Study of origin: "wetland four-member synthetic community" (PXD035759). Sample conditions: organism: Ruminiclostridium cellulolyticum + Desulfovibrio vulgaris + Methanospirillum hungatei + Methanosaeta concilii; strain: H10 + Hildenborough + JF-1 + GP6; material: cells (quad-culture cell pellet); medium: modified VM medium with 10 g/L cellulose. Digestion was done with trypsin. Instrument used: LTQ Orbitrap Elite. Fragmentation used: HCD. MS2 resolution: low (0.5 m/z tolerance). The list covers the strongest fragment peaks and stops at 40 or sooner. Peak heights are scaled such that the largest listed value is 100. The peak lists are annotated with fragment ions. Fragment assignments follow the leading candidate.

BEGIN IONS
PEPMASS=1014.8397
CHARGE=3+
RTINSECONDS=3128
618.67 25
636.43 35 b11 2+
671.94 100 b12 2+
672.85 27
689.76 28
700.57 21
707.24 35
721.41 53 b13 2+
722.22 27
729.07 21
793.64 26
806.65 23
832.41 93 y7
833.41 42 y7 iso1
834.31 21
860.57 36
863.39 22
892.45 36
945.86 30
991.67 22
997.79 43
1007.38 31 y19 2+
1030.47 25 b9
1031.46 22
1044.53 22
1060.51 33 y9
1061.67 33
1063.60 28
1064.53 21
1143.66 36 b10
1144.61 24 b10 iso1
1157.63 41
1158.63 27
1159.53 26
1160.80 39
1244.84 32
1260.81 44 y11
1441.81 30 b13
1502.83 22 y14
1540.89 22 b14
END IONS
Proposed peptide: AERDNEESVIQAVVGNATVDIPNVM[Oxidation]VEK - fairly confident
Molecular formula: C127H212N36O48S
Theoretical neutral mass: 3041.4975 Da
Precursor mass error: -0.1 ppm
Explained intensity: 44%
Bonds covered: 9 of 27
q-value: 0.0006
Neutral mass: 3041.497 Da